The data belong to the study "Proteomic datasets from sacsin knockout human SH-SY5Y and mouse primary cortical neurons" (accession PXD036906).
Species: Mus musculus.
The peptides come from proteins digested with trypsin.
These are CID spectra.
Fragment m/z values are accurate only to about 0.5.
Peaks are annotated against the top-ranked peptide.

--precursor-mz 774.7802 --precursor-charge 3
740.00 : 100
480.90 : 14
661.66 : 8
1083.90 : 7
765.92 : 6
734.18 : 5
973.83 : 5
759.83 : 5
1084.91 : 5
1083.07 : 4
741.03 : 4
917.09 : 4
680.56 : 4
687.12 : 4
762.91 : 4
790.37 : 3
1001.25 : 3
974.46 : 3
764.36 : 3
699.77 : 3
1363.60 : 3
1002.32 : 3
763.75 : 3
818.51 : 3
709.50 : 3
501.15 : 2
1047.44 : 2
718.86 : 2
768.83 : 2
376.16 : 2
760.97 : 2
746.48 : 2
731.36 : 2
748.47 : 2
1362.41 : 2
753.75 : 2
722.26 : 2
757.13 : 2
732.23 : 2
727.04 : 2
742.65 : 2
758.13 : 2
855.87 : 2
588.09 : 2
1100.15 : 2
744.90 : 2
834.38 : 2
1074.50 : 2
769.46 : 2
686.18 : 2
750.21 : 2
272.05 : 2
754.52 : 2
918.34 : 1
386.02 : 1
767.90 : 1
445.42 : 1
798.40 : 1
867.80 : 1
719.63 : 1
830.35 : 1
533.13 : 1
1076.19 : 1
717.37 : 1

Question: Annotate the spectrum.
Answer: 740.00 b6-H2O, 480.90 y5++, 973.83 b15++, 741.03 b6-H2O isotope, 687.12 b5, 790.37 y3, 1001.25 b8, 818.51 y11++, 501.15 b8++, 718.86 y9++, 376.16 y1, 1362.41 b11

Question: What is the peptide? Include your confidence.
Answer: (+229.16)-SAAEVAQDVFDAVGK(+229.16)K(+229.16) 99%